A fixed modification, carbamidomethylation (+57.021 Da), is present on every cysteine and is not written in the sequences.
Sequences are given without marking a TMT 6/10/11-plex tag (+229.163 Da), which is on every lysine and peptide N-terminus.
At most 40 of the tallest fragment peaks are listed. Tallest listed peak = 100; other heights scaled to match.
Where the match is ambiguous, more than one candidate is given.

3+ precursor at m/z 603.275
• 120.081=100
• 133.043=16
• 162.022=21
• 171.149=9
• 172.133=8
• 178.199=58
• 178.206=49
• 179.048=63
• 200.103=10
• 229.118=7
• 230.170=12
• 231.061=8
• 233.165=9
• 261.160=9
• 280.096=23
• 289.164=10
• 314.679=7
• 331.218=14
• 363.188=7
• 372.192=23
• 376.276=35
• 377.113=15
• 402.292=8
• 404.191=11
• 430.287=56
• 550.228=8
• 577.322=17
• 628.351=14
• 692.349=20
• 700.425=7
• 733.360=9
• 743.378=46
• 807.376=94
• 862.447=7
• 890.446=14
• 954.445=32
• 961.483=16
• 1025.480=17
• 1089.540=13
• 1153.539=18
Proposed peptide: TVM(+15.99)DDFAQFLDTC [near certain]
Modified residues: oxidation on M3
Theoretical neutral mass: 1806.8007 Da
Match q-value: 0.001
Species: Mus musculus
Peptide ends: one end was not made by the enzyme
Residues the ladder does not order: F9-D11
Assignments:
120.081  immonium F
133.043  immonium C(cam)
179.048  y1
200.103  internal AQ
229.118  internal LD
230.170  intact tag
231.061  internal DD
233.165  internal FL-CO
261.160  internal FL
280.096  y2
331.218  b1
377.113  y3-H2O
402.292  a2
430.287  b2
577.322  b3
628.351  b4-CH4SO
692.349  b4
743.378  b5-CH4SO
807.376  b5
890.446  b6-CH4SO
954.445  b6
961.483  b7-CH4SO
1025.480  b7
1089.540  b8-CH4SO
1153.539  b8

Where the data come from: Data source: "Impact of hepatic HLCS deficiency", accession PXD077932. Sample from Mus musculus. Recorded for this sample: run type: fraction series; material: liver; genotype: Hlcs floxed; time: 24 h fasted; tmt mix: eGFP-injected control and iCre-injected Hlcs liver knockout; fraction: 16. Digestion of the proteins employed trypsin. Fragment spectra were generated by HCD and measured on Orbitrap Fusion Lumos.